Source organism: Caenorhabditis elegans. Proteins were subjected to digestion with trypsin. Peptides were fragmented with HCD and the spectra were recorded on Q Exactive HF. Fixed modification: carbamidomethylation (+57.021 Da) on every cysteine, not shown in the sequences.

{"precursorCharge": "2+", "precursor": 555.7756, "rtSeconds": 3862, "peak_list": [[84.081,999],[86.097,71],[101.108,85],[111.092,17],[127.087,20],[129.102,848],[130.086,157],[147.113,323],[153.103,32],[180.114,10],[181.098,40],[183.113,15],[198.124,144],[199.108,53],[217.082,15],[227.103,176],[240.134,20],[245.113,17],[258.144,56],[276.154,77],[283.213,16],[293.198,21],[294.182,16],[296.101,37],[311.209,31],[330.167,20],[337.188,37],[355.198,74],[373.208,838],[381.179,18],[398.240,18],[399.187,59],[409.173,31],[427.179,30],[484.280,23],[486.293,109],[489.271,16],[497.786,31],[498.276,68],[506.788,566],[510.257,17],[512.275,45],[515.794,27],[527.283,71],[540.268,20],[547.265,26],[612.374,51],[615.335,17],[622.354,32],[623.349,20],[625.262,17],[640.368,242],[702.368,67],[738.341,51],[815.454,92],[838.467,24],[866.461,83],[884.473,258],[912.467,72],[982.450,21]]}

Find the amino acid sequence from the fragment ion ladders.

For the precursor at m/z 555.7756 in charge state 2+, the neutral mass is 1109.537 Da.

Reading from the C-terminal end, the y series starts at water plus a proton (19.018):
y1 147.113: +128.095 = K
y2 276.154: +129.041 = E
y3 373.208: +97.054 = P
y4 486.293: +113.085 = L/I
y5 615.335: +129.042 = E
y6 702.368: +87.033 = S
y7 815.454: +113.086 = L/I
y8 982.450: +166.996 = S(+79.97)
End of the y ladder to MH+: 128.09 = K

b ladder from the N-terminus, baseline proton = 1.007:
b? 296.101: +295.094 = a gap that this step does not resolve
b? 625.262: +329.161 = a gap that this step does not resolve
b? 738.341: +113.079 = L/I
Mass difference, last b ion to MH+ minus H2O: 354.19 = a gap that this step does not resolve

With a calculated mass of 1109.537 Da, KS[+79.9663]LSEIPEK is the matched peptide. The ladders do not distinguish L from I.

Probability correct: 99%
Assigned peaks: y1+ 147.11, y2+ 276.15, y3+ 373.21, y4+ 486.29, y5+ 615.34, y6+ 702.37, y7+ 815.45, y8+ 982.45, b2+ 296.10, b5+ 625.26, b6+ 738.34, y1-H2O+ 129.10, y1-NH3+ 130.09, y2-H2O+ 258.14, y3-H2O+ 355.20, y8-H3PO4+ 884.47, b2-H3PO4+ 198.12, b3-H3PO4+ 311.21, b4-H3PO4+ 398.24, b5-H3PO4+ 527.28, b6-H3PO4+ 640.37, b8-H3PO4+ 866.46, a1+ 101.11, precursor-H3PO4++ 506.79, precursor-NH3++ 547.27, int(PE-CO) 199.11, int(SE) 217.08, int(PE) 227.10, int(LSE) 330.17, imm K-NH3 84.08, imm L/I 86.10